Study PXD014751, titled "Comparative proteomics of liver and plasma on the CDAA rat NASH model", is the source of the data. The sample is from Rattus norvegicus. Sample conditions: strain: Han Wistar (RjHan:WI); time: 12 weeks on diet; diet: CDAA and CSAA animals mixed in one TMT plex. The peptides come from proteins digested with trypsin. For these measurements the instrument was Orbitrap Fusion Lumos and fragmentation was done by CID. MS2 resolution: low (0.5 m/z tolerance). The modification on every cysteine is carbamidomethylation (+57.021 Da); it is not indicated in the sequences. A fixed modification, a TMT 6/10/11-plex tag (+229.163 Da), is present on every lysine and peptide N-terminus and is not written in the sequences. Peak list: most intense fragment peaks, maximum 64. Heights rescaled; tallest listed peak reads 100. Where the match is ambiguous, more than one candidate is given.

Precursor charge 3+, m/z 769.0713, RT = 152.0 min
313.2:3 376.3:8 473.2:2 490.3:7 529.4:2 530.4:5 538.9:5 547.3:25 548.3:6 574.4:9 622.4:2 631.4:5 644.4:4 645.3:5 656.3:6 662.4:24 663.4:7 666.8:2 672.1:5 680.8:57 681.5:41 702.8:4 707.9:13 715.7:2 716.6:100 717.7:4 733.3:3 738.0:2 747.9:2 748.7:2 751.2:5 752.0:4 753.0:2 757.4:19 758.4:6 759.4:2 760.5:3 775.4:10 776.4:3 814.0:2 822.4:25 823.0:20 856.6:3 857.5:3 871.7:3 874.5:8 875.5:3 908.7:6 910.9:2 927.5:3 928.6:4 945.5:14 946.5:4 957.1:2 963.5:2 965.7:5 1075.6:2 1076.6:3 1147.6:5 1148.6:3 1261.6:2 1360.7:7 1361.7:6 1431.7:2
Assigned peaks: y2 = 490.3; y3-H2O = 529.4; b9 2+ = 538.9; y3 = 547.3; y3 iso1 = 548.3; b10 2+ = 574.4; b11 2+ = 631.4; y4 or b5 = 662.4; b12 2+ = 680.8; b13 2+ = 716.6; b6 = 733.3; y5-H2O = 757.4; y5 = 775.4; y5 iso1 = 776.4; y14 2+ or b15 2+ = 822.4; y6-H2O = 856.6; y6 = 874.5; y6 iso1 = 875.5; y7-H2O = 927.5; y7-NH3 = 928.6; y7 = 945.5; y7 iso1 = 946.5; b8 = 963.5; b9 = 1076.6; b10 = 1147.6; b10 iso1 = 1148.6; b11 = 1261.6; b12 = 1360.7; b12 iso1 = 1361.7; b13 = 1431.7
Possible sequences: {"SSGNSADDLANVAVIDGNK": 0.99}
Theoretical neutral mass: 2304.1963 Da
Explained intensity: 66%
Cleavages seen: 10 of 18
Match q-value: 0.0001
Measured neutral mass: 2304.192 Da
Order not fixed by the main ion series: S1-A6, I15-D16, N18-K19